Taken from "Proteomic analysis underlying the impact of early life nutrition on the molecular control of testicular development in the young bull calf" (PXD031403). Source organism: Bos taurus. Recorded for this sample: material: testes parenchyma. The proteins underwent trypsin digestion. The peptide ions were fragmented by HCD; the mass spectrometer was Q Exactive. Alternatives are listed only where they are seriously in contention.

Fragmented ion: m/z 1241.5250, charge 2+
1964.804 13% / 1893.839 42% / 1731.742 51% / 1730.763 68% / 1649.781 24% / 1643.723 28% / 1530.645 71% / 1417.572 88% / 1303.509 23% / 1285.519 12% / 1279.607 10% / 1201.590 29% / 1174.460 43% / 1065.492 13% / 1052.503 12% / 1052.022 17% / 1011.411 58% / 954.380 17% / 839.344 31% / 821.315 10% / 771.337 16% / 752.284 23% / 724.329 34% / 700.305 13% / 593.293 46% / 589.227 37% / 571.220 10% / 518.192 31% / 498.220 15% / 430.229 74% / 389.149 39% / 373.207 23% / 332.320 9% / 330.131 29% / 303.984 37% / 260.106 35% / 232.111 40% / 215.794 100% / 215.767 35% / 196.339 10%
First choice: C[Carbamidomethyl]VEEAYSLLNEYGDDMYGPEK
Conf.: 99%
Theoretical neutral mass: 2481.0352 Da | Precursor mass error: +0.1 ppm | Matched intensity: 70% | Backbone bonds with an ion: 17 of 20 | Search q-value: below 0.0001 | Protein: THUMP domain-containing protein 1 (THUMPD1, Q24K03) | Protein positions: 57-77 | Protein's organism: Bos taurus
Ions assigned:
1417.57: y12
430.23: y4
1530.65: y13
1730.76: y15
1011.41: y9
593.29: y5
1174.46: y10
1893.84: y16
232.11: a2
389.15: b3
589.23: b5
260.11: b2
724.33: y6
518.19: b4
839.34: y7
330.13: int. EEA
1643.72: y14
373.21: y3
1303.51: y11
752.28: b6
954.38: y8
1065.49: b9
1285.52: y11-H2O
571.22: b5-H2O
821.32: b7-H2O